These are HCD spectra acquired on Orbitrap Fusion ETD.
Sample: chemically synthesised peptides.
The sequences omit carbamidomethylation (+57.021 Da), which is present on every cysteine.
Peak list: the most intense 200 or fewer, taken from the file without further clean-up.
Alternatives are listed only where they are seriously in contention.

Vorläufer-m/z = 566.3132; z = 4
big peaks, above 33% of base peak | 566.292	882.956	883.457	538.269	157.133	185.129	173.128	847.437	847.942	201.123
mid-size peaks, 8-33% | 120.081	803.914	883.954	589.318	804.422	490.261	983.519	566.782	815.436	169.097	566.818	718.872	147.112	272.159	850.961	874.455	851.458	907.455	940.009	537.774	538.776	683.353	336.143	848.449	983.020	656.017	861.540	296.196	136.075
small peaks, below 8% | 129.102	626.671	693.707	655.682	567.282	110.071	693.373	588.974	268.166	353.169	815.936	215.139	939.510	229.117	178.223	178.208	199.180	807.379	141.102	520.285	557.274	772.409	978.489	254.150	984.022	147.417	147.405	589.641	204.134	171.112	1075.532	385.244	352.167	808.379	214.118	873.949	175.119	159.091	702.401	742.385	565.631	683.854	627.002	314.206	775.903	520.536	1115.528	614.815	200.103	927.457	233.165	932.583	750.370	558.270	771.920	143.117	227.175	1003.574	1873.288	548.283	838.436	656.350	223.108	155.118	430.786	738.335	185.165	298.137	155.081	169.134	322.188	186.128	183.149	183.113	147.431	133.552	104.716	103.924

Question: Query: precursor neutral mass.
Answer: 2261.224 Da, which is the difference m/z − 1.00728 multiplied by 4.

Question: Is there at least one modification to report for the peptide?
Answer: Yes, as follows: oxidation on M14.

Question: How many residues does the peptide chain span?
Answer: 22 residues.

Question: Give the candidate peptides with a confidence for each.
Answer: LALSIASGLAHLHM(+15.99)EIVGTQGK
Reliability: near certain

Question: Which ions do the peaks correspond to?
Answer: 147.11 y1, 204.13 y2, 490.26 y5, 589.32 y6, 702.40 y7, 978.49 y9, 1115.53 y10, 558.27 y10²⁺, 614.82 y11²⁺, 683.35 y12²⁺, 718.87 y13²⁺, 803.91 y15²⁺, 847.44 y16²⁺, 882.96 y17²⁺, 588.97 y17³⁺, 939.51 y18²⁺, 626.67 y18³⁺, 983.02 y19²⁺, 655.68 y19³⁺, 693.37 y20³⁺, 520.29 y20⁴⁺, 185.13 b2, 385.24 b4, 129.10 y1-H2O, 815.44 y16-CH4SO²⁺, 838.44 y16-H2O²⁺, 850.96 y17-CH4SO²⁺, 873.95 y17-H2O²⁺, 874.46 y17-NH3²⁺, 771.92 b15-H2O²⁺, 157.13 a2, 143.12 int. GL-CO, 171.11 int. GL, 173.13 int. LS-CO, 183.11 int. LS-H2O, 201.12 int. LS, 254.15 int. ALS-H2O, 272.16 int. ALS, 296.20 int. LSI-H2O, 314.21 int. LSI, 322.19 int. LAH, 110.07 imm H, 186.13 b2 M+1, 520.54 y20⁴⁺ M+1, 627.00 y18³⁺ M+1, 656.02 y19³⁺ M+1, 656.35 y19³⁺ M+2, 683.85 y12²⁺ M+1, 693.71 y20³⁺ M+1, 772.41 b15-H2O²⁺ M+1, 804.42 y15²⁺ M+1, 815.94 y16-CH4SO²⁺ M+1, 847.94 y16²⁺ M+1, 848.45 y16²⁺ M+2, 851.46 y17-CH4SO²⁺ M+1, 883.46 y17²⁺ M+1, 883.95 y17²⁺ M+2, 940.01 y18²⁺ M+1, 983.52 y19²⁺ M+1, 984.02 y19²⁺ M+2